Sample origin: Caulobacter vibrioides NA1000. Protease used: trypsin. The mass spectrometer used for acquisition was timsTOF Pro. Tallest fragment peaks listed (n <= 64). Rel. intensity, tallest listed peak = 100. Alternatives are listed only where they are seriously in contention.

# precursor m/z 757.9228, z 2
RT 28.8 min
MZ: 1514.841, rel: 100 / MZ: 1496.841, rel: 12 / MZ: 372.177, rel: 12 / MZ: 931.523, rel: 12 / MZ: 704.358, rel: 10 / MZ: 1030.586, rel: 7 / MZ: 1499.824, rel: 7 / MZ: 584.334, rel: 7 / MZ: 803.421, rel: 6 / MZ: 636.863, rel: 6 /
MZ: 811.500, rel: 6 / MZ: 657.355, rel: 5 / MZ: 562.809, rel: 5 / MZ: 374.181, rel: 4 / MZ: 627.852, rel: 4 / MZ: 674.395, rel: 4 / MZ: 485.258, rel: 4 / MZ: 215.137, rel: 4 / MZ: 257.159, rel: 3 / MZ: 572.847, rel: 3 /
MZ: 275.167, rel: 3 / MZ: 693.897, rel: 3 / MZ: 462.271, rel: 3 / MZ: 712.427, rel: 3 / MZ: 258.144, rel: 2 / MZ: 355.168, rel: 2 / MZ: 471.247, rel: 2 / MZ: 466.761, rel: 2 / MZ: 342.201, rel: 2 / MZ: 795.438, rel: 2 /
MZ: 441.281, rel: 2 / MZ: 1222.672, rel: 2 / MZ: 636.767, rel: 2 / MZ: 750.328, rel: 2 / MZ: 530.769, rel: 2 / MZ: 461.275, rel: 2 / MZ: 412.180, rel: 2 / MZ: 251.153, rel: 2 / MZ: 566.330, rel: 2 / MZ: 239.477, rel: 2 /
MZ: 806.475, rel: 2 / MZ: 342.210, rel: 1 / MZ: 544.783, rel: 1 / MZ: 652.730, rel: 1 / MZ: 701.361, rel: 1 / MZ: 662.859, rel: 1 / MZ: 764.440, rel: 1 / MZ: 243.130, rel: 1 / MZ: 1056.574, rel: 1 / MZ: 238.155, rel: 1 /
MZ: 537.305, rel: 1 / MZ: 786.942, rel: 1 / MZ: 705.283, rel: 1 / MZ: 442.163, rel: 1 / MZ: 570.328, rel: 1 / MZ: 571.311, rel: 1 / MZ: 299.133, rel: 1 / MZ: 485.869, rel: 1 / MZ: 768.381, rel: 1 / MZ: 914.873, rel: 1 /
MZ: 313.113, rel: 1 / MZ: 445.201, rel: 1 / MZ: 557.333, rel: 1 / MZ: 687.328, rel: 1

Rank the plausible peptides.
EIEIVKVNESVQK
Posterior probability: 0.99
Other possibilities: none found

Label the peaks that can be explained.
parent: 1514.841
b3: 372.177
y8: 931.523
y6: 704.358
y9: 1030.586
b5: 584.334
y7: 803.421
y11++: 636.863
b7: 811.500
y11-H2O++: 627.852
b4: 485.258
a2: 215.137
y2-H2O: 257.159
y2: 275.167
b6: 712.427
y2-NH3: 258.144
internal EIV: 342.201
internal VKVN: 441.281
b11-H2O: 1222.672
y4: 461.275
b2: 243.130
b10++: 571.311
y6-NH3: 687.328